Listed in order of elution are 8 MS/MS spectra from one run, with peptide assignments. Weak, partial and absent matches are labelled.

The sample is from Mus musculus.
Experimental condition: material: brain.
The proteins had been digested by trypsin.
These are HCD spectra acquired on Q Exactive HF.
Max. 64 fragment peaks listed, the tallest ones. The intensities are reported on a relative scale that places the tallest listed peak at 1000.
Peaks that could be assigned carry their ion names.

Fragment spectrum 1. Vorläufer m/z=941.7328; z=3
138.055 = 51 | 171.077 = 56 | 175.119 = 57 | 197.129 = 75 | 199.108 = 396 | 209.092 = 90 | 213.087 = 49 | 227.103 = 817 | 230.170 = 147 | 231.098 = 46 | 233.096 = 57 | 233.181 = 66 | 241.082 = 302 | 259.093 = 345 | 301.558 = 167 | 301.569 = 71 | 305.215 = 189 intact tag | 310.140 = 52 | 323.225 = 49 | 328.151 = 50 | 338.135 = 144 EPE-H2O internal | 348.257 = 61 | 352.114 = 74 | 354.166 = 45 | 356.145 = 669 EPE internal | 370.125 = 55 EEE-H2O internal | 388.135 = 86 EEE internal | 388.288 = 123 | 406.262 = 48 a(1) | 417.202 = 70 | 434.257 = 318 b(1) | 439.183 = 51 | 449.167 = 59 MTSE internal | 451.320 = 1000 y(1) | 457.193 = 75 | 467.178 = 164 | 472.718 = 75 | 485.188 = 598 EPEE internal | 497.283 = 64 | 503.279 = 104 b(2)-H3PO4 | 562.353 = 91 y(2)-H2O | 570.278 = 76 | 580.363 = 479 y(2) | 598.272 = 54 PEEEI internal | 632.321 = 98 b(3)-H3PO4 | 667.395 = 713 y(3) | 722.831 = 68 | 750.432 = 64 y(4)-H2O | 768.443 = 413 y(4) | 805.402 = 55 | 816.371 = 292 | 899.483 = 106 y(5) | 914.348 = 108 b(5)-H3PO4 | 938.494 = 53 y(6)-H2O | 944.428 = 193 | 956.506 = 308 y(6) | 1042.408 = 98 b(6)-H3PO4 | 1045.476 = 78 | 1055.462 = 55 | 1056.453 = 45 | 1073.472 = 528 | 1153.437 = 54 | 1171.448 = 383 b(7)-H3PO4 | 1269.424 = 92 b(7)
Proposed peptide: [+304.2071]-ES[+79.9663]ES[+79.9663]DQEPEEEIGMTSEK[+304.2071] at M+1, confident
Molecular formula: C97[13C]14H180N22[15N]4O52P2S
Explained intensity: 55%
Cleavages seen: 8 of 17
Measured neutral mass: 2822.177 Da (M+1 peak)

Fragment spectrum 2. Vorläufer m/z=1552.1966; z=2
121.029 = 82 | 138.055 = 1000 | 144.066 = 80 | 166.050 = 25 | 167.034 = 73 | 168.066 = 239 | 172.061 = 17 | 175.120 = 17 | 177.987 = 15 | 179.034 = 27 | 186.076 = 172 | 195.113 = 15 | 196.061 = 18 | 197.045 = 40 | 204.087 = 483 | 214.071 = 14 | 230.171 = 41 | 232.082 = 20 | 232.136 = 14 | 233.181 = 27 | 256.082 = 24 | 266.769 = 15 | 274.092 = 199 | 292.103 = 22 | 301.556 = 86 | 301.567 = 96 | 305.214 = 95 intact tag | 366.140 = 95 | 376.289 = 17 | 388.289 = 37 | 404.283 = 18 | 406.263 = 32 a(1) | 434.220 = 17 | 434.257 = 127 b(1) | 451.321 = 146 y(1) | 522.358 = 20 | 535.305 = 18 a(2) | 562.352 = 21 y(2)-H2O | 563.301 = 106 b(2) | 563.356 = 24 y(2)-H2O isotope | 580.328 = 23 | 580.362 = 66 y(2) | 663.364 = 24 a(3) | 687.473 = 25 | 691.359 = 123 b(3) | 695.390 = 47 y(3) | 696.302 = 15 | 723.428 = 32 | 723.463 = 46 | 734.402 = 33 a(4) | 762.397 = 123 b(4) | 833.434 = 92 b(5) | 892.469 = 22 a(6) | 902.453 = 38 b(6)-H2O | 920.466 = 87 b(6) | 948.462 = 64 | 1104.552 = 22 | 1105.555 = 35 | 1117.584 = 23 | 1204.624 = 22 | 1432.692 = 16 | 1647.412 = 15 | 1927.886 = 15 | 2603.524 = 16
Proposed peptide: [+304.2071]-EEQAASPVAEDVGDVGVS[+79.9663]S[+79.9663]DDEK[+304.2071] at M+2, leaning; alternatively [+304.2071]-EEQAAS[+79.9663]PVAEDVGDVGVSS[+79.9663]DDEK[+304.2071] at M+2, doubtful; alternatively [+304.2071]-EEQAAS[+79.9663]PVAEDVGDVGVS[+79.9663]SDDEK[+304.2071] at M+2, doubtful
Too few site-determining ions to place the modification firmly.
Measured neutral mass: 3102.379 Da (M+2 peak)

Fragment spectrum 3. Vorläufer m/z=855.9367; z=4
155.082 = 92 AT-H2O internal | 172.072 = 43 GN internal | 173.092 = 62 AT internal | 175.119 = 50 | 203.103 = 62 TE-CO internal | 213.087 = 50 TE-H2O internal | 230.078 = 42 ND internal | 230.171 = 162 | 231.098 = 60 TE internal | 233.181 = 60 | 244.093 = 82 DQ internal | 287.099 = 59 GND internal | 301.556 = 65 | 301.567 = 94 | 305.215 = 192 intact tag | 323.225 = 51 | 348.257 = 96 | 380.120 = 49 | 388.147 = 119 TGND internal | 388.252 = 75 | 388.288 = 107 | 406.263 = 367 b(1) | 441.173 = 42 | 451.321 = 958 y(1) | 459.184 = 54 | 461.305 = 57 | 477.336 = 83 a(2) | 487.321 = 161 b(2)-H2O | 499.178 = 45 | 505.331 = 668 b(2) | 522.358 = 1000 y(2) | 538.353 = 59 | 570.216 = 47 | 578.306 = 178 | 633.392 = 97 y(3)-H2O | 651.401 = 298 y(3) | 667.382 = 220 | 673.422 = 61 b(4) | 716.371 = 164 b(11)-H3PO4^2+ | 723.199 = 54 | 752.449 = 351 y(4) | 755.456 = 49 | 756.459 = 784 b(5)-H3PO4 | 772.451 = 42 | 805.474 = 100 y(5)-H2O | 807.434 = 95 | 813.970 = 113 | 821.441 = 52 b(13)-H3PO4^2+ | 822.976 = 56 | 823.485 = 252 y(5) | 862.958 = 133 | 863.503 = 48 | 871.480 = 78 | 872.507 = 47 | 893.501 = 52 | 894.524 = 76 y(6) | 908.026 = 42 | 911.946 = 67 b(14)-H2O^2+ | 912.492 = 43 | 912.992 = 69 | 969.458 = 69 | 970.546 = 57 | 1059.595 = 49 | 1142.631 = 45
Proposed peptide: [+304.2071]-TVPAT[+79.9663]PPRTGS[+79.9663]PLTVATGNDQAATEAK[+304.2071] at M+1, leaning; alternatively [+304.2071]-TVPAT[+79.9663]PPRT[+79.9663]GSPLTVATGNDQAATEAK[+304.2071] at M+1, doubtful
Too few site-determining ions to place the modification firmly.
Measured neutral mass: 3419.718 Da (M+1 peak)

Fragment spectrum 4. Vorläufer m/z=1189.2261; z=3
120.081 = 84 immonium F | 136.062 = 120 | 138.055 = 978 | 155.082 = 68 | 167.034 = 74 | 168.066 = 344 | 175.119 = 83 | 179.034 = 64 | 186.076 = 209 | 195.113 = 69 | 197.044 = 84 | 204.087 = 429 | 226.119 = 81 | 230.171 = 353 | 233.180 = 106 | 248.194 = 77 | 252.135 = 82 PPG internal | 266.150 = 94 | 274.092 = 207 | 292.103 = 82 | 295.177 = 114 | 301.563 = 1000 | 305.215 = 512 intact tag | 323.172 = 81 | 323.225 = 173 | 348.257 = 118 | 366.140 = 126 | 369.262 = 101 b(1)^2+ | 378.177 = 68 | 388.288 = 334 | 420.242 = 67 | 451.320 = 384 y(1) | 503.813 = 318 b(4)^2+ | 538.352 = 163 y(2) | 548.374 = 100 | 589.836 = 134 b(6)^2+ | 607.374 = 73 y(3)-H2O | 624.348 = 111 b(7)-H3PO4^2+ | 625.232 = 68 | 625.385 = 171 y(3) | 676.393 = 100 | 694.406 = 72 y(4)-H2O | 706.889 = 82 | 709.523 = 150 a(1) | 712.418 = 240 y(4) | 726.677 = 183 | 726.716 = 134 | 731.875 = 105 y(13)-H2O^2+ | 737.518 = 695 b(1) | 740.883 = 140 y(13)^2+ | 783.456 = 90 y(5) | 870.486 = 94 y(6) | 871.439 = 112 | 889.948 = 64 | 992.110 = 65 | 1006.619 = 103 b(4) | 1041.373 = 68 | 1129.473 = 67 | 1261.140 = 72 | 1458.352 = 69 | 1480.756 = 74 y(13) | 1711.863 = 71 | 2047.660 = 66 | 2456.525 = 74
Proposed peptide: [+304.2071]-K[+304.2071]PGDGDS[+79.9663]FYS[+79.9663]DFPPGGSTNSASSSK[+304.2071] at M+1, tentative; alternatively [+304.2071]-K[+304.2071]PGDGDSFY[+79.9663]S[+79.9663]DFPPGGSTNSASSSK[+304.2071] at M+1, doubtful; alternatively [+304.2071]-K[+304.2071]PGDGDS[+79.9663]FY[+79.9663]SDFPPGGSTNSASSSK[+304.2071] at M+1, doubtful
Too few site-determining ions to place the modification firmly.
Measured neutral mass: 3564.656 Da (M+1 peak)

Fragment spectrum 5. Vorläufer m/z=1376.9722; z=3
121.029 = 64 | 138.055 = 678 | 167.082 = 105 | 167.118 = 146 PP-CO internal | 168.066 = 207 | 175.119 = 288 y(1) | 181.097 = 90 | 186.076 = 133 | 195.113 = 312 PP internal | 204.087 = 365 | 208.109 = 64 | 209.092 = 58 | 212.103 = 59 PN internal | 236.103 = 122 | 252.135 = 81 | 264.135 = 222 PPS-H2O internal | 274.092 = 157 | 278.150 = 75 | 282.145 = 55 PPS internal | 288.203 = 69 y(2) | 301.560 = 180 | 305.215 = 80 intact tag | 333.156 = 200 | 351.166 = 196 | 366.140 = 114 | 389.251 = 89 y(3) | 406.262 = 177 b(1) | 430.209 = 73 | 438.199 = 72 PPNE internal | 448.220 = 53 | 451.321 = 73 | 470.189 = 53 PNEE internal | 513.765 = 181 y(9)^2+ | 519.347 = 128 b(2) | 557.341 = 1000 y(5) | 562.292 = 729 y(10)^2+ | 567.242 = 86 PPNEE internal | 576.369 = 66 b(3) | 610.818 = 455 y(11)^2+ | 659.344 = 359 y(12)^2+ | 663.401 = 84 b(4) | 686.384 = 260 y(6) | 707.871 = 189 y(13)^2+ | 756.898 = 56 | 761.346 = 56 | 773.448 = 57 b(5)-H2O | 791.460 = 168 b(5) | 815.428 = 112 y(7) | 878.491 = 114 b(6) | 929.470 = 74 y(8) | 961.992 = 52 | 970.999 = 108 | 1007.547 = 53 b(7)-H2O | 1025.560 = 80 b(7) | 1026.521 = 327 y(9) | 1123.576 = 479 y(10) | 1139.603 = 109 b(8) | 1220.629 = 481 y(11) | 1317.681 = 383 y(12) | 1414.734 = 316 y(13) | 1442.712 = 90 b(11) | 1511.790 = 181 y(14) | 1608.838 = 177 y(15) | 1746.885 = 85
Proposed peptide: [+304.2071]-TLGSQSFNTSDSTM[+15.9949]LT[+79.9663]PPSS[+79.9663]PPPPPPPNEEPATLR at M+1, doubtful; alternatively [+304.2071]-TLGSQSFNTSDS[+79.9663]TM[+15.9949]LTPPSS[+79.9663]PPPPPPPNEEPATLR at M+1, doubtful; alternatively [+304.2071]-TLGSQSFNTSDS[+79.9663]TM[+15.9949]LT[+79.9663]PPSSPPPPPPPNEEPATLR at M+1, doubtful; alternatively [+304.2071]-TLGSQSFNTSDST[+79.9663]M[+15.9949]LTPPSS[+79.9663]PPPPPPPNEEPATLR at M+1, doubtful
Too few site-determining ions to place the modification firmly.
Measured neutral mass: 4127.895 Da (M+1 peak)

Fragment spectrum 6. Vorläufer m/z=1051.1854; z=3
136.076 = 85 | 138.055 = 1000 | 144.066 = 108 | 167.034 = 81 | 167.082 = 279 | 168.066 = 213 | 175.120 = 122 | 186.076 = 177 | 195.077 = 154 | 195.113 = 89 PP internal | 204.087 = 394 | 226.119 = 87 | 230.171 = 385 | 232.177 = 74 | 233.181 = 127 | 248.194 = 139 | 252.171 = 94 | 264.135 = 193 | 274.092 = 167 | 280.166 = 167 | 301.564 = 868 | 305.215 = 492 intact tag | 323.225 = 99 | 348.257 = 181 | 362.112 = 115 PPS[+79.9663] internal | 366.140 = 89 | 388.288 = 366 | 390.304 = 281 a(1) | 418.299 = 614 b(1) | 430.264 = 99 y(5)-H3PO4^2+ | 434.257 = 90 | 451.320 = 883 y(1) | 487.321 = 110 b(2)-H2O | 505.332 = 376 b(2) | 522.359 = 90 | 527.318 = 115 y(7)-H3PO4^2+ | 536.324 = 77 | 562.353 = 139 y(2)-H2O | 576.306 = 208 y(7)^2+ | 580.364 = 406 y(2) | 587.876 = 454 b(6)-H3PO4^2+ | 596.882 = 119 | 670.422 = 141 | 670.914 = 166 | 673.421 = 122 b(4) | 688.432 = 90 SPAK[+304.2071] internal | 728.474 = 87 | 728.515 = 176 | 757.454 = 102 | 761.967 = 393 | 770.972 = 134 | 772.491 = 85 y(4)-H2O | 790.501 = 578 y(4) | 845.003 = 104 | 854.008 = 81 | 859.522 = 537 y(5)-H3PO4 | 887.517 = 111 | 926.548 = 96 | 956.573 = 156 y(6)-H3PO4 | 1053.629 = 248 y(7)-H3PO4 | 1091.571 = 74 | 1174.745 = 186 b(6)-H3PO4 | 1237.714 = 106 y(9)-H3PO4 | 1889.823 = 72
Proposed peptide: [+304.2071]-LSPAK[+304.2071]S[+79.9663]PS[+79.9663]LS[+79.9663]PSPPS[+79.9663]PIEK[+304.2071], tentative; alternatively [+304.2071]-LSPAK[+304.2071]S[+79.9663]PSLS[+79.9663]PS[+79.9663]PPS[+79.9663]PIEK[+304.2071], doubtful; alternatively [+304.2071]-LSPAK[+304.2071]S[+79.9663]PS[+79.9663]LSPS[+79.9663]PPS[+79.9663]PIEK[+304.2071], doubtful
Too few site-determining ions to place the modification firmly.
Measured neutral mass: 3150.534 Da

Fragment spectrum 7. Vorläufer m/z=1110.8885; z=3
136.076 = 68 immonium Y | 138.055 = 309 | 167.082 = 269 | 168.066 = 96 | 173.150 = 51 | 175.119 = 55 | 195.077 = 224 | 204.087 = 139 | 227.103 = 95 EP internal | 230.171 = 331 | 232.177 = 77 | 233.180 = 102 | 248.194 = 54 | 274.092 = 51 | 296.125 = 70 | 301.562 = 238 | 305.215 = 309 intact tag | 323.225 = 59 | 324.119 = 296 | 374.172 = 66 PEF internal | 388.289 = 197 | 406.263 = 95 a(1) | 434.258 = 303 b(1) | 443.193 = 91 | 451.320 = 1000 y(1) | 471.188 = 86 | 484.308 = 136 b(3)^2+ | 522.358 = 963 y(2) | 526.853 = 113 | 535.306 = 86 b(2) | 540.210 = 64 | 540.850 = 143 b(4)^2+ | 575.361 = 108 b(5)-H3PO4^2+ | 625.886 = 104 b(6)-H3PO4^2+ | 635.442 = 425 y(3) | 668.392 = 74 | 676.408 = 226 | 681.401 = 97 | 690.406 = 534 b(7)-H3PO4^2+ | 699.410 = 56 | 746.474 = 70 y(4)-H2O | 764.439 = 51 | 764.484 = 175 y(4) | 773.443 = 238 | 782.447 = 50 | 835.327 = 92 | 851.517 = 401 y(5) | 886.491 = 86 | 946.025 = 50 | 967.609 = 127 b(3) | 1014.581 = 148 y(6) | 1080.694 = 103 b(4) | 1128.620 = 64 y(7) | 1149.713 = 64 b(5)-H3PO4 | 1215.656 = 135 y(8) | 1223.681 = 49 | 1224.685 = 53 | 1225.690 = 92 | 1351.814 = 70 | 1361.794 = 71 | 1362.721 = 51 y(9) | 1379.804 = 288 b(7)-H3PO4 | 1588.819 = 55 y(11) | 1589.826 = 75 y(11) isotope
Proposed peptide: [+304.2071]-ETK[+304.2071]LS[+79.9663]TEPS[+79.9663]PEFSNYSEIAK[+304.2071] at M+1, fairly confident; alternatively [+304.2071]-ETK[+304.2071]LST[+79.9663]EPS[+79.9663]PEFSNYSEIAK[+304.2071] at M+1, doubtful
Too few site-determining ions to place the modification firmly.
Molecular formula: C123[13C]21H230N26[15N]6O52P2
Explained intensity: 59%
Cleavages seen: 14 of 19
Measured neutral mass: 3329.644 Da (M+1 peak)

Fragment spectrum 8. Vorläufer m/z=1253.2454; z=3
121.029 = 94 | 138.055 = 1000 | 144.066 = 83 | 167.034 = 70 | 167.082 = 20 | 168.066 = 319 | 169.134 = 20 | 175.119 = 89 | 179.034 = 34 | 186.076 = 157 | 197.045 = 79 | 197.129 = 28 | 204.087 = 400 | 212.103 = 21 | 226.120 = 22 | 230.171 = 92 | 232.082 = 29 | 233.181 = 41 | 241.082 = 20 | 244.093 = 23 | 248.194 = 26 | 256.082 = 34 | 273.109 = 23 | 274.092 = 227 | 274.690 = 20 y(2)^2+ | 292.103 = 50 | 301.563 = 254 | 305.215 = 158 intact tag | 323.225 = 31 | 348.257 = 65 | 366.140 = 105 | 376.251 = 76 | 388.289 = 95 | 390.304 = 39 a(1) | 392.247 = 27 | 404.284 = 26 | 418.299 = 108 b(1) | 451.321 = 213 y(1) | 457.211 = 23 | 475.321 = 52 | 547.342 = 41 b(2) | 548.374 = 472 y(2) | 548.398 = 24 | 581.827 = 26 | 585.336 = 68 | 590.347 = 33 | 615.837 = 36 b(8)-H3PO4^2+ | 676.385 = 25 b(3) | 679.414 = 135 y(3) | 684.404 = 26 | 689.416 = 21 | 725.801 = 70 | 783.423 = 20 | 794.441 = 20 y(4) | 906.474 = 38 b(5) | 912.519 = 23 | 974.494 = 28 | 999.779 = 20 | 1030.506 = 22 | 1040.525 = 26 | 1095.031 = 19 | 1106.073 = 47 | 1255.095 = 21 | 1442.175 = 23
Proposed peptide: [+304.2071]-LEETEVRS[+79.9663]VASNQSEMEYS[+79.9663]SLQDMPK[+304.2071] at M+2, doubtful; alternatively [+304.2071]-LEETEVRS[+79.9663]VASNQSEMEYSS[+79.9663]LQDMPK[+304.2071] at M+2, doubtful; alternatively [+304.2071]-LEETEVRSVASNQSEMEYS[+79.9663]S[+79.9663]LQDMPK[+304.2071] at M+2, doubtful; alternatively [+304.2071]-LEETEVRS[+79.9663]VASNQS[+79.9663]EMEYSSLQDMPK[+304.2071] at M+2, doubtful
Too few site-determining ions to place the modification firmly.
Measured neutral mass: 3756.714 Da (M+2 peak)